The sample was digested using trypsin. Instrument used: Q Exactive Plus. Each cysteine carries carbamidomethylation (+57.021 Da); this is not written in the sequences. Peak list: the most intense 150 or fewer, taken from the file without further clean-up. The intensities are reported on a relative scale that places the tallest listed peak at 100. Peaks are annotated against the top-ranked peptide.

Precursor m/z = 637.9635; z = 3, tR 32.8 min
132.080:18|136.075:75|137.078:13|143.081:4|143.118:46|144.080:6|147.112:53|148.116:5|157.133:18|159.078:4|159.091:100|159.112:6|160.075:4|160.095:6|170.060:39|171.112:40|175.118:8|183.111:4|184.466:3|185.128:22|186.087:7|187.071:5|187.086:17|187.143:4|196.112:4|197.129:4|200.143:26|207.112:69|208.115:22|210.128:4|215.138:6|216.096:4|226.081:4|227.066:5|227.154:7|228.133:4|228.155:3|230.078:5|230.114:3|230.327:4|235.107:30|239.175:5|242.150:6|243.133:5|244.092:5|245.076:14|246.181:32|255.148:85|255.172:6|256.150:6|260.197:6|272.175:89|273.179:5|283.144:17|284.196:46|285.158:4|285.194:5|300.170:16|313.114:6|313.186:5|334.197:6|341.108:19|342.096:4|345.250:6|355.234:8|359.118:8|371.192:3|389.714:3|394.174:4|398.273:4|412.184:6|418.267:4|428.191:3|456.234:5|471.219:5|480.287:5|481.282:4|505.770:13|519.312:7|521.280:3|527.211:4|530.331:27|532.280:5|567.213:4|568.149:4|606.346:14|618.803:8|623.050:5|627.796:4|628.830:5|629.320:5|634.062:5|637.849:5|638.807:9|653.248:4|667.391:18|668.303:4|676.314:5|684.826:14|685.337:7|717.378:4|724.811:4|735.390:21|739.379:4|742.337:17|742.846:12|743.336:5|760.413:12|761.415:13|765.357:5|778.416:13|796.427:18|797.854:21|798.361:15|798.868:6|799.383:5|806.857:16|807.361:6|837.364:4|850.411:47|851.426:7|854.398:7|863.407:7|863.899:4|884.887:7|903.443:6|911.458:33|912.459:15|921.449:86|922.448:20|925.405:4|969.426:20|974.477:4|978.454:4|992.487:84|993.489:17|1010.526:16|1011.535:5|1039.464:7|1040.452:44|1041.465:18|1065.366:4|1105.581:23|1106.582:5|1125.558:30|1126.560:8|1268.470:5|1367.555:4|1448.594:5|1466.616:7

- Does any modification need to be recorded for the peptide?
  Nope.

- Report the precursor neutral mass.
  A neutral mass of 1910.869 Da follows from (m/z − 1.00728) × 3.

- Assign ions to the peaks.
  147.11 = y1; 148.12 = y1 isotope; 159.09 = Imm-W; 160.10 = Imm-W isotope; 246.18 = y2; 272.18 = a2; 273.18 = a2 isotope; 285.16 = int(GQV); 300.17 = b2; 334.20 = y6++; 341.11 = int(EDN-H2O); 345.25 = y3; 359.12 = int(EDN); 389.71 = y7-H2O++; 456.23 = y8++; 505.77 = y9++; 530.33 = y5; 618.80 = y11-H2O++; 627.80 = y11++; 667.39 = y6; 676.31 = y12-NH3++; 684.83 = y12++; 742.34 = y13++; 778.42 = y7-H2O; 796.43 = y7; 797.85 = y14-H2O++; 798.36 = y14-H2O++ isotope; 798.87 = y14-H2O++ 2nd isotope; 806.86 = y14++; 807.36 = y14++ isotope; 854.40 = y15-H2O++; 863.41 = y15++; 911.46 = y8; 912.46 = y8 isotope; 1010.53 = y9; 1011.54 = y9 isotope; 1125.56 = y10; 1126.56 = y10 isotope; 1466.62 = y13-NH3

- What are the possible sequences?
  WLEDNEDVDEHGQVVK
ID confidence: secure
Other candidates: none
Likely co-fragmented peptide: GILAADESTGTIK/2 at m/z 638.35, with 171.11 = b2; 260.20 = y2; 284.20 = b3; 355.23 = b4; 418.27 = y4; 519.31 = y5; 606.35 = y6; 735.39 = y7; 850.41 = y8; 921.45 = y9; 992.49 = y10; 1105.58 = y11